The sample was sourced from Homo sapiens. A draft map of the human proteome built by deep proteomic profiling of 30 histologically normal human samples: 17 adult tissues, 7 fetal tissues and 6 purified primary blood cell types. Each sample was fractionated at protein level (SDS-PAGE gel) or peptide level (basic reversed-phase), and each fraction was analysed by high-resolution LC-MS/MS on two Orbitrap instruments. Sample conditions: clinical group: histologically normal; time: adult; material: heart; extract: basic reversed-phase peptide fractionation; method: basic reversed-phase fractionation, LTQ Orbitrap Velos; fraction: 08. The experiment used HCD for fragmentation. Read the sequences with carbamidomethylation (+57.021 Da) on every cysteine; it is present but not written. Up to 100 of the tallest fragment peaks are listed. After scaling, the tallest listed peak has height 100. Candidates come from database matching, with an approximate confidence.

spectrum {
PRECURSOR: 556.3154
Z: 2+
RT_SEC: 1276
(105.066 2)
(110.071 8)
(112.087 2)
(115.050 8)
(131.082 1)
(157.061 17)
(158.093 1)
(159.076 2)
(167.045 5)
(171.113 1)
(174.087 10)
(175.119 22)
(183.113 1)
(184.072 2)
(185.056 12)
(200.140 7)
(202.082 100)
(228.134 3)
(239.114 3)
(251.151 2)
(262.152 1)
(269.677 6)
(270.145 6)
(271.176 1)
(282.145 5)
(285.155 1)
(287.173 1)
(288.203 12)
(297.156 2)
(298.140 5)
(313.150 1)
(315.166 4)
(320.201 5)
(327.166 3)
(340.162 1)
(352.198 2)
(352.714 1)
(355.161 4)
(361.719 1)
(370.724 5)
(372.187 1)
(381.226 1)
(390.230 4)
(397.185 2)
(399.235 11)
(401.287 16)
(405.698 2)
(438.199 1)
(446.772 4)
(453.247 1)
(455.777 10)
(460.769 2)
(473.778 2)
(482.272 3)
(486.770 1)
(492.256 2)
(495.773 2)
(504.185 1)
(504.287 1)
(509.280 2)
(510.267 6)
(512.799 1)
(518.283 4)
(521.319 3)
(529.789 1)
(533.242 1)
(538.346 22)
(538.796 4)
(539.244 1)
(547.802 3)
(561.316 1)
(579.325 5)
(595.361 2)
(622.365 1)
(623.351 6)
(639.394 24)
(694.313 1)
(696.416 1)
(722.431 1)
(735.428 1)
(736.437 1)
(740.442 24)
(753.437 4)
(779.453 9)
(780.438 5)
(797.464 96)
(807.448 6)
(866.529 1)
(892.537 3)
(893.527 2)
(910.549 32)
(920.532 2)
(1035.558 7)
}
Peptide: SNLGTTHLLR (99%)
Molecular formula: C47H82N16O15; Monoisotopic mass: 1110.6146 Da; Mass error: +1.5 ppm; Organism: Homo sapiens; Observed mass: 1110.616 Da; Order taken from the database: none
Identified fragments: y1 at 175.119, y2 at 288.203, y3 at 401.287, y4 at 538.346, y5 at 639.394, y5^2 at 320.201, y6 at 740.442, y6^2 at 370.724, y7 at 797.464, y7^2 at 399.235, y8 at 910.549, y8^2 at 455.777, y9^2 at 512.799, b2 at 202.082, b3 at 315.166, b4 at 372.187, y1-NH3 at 158.093, y2-NH3 at 271.176, y4-NH3 at 521.319, y5-NH3 at 622.365, y6-H2O at 722.431, y6-H2O^2 at 361.719, y7-H2O at 779.453, y7-NH3 at 780.438, y7-H2O^2 at 390.230, y8-H2O at 892.537, y8-NH3 at 893.527, y8-H2O^2 at 446.772, y9-NH3^2 at 504.287, b2-H2O at 184.072, b2-NH3 at 185.056, b3-H2O at 297.156, b3-NH3 at 298.140, b4-NH3 at 355.161, b7-NH3 at 694.313, a2 at 174.087, a3 at 287.173, precursor-NH3^2 at 547.802, internal GT-CO at 131.082, internal GT at 159.076, internal LG at 171.113, internal NL-CO at 200.140, internal NL at 228.134, internal TH at 239.114, internal HL at 251.151, internal NLG at 285.155, internal TTH at 340.162, internal THL at 352.198, internal GTTH at 397.185, internal TTHL at 453.247, imm(H) at 110.071, imm(R-NH3) at 112.087